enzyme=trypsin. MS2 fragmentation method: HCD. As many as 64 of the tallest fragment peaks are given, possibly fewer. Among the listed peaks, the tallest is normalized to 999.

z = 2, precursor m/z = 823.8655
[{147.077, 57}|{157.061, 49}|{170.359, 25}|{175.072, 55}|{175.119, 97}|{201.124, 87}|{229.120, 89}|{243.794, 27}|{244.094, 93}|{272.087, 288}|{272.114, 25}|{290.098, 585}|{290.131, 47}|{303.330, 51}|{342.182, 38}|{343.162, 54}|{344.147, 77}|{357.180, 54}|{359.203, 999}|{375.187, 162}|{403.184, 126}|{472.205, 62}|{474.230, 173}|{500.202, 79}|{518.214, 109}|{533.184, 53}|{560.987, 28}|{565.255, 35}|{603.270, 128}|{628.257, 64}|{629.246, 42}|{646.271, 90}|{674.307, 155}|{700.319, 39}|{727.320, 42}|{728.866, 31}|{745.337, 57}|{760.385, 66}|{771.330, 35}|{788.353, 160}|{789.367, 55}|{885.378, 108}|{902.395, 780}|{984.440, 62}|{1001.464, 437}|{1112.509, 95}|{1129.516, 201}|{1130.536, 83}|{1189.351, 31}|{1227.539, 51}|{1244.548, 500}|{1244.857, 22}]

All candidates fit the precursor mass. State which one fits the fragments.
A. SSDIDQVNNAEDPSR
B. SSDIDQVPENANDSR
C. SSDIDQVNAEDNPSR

Candidate A. Count of matched b and y ions: 16 for A, 12 for B and 14 for C.

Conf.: very strong, 99%
Peak identities:
359.203	y3
902.395	y8
290.098	b3
1244.548	y11
1001.464	y9
272.087	b3-H2O
1129.516	y10
474.230	y4
375.187	a4
788.353	y7
674.307	y6
603.270	y5
403.184	b4
518.214	b5
885.378	y8-NH3
175.119	y1
1112.509	y10-NH3
244.094	internal DQ
646.271	b6
229.120	internal DI
201.124	internal DI-CO
500.202	b5-H2O
344.147	internal DID
628.257	b6-H2O
472.205	internal DIDQ
984.440	y9-NH3
147.077	a2
745.337	b7
175.072	b2
343.162	internal DQV
1227.539	y11-NH3
157.061	b2-H2O
629.246	b6-NH3
727.320	b7-H2O
342.182	y3-NH3
771.330	y7-NH3